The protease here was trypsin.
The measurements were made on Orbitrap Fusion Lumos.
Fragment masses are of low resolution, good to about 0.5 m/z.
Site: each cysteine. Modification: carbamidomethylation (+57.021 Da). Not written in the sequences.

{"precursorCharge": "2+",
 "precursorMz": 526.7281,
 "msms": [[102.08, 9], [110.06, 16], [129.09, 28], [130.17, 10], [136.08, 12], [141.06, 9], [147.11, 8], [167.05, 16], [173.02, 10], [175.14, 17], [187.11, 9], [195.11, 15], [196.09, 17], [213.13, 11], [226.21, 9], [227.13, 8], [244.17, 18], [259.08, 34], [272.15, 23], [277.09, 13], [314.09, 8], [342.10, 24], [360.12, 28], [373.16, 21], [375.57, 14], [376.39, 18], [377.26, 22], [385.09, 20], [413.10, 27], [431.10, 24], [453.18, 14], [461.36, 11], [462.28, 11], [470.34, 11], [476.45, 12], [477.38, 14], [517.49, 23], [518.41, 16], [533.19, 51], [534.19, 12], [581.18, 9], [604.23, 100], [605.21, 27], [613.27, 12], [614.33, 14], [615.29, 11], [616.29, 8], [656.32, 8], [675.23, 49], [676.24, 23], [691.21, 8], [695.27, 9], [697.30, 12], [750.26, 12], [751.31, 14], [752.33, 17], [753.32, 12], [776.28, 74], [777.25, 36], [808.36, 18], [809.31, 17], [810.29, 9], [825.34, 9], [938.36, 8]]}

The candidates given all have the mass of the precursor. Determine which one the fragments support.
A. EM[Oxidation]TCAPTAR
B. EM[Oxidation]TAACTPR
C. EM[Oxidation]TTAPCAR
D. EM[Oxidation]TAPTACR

Best fit: B

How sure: 99%
Fragment matches: 175.14: y1, 272.15: y2, 373.16: y3, 533.19: y4, 604.23: y5, 675.23: y6, 776.28: y7, 277.09: b2, 259.08: b2-H2O, 360.12: b3-H2O, 431.10: b4-H2O, 102.08: a1, 534.19: y4 M+1, 605.21: y5 M+1, 676.24: y6 M+1, 777.25: y7 M+1